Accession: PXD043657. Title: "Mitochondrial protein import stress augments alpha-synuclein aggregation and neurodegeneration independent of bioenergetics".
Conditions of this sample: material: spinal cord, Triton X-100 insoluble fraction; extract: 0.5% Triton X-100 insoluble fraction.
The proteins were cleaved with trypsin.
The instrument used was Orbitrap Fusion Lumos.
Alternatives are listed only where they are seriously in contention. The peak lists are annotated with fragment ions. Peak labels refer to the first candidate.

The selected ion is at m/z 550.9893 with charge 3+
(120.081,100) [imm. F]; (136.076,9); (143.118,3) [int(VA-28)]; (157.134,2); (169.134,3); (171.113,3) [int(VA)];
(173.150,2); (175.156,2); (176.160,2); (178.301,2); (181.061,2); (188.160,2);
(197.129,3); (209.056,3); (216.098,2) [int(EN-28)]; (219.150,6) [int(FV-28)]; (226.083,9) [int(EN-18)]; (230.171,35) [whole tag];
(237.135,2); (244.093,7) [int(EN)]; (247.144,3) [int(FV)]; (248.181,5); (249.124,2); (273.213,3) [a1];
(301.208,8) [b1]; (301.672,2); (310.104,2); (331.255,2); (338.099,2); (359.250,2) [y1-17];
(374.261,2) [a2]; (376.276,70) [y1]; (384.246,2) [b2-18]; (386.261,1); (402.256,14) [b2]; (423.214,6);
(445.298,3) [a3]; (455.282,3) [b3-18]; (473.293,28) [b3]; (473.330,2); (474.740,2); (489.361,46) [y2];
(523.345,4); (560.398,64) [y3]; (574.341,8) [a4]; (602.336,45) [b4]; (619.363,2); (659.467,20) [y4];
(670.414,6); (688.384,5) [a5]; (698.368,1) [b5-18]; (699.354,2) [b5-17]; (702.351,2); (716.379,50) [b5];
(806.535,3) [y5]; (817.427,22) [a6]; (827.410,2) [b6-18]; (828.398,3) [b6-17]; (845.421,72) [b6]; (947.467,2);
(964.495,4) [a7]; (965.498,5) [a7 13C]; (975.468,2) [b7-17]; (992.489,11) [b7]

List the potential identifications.
- [+229.1629]-ATAENEFVALK[+229.1629] (98%)

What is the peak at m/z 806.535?
The m/z 806.535 peak is y5, meaning the last 5 residues (FVALK), charge 1+.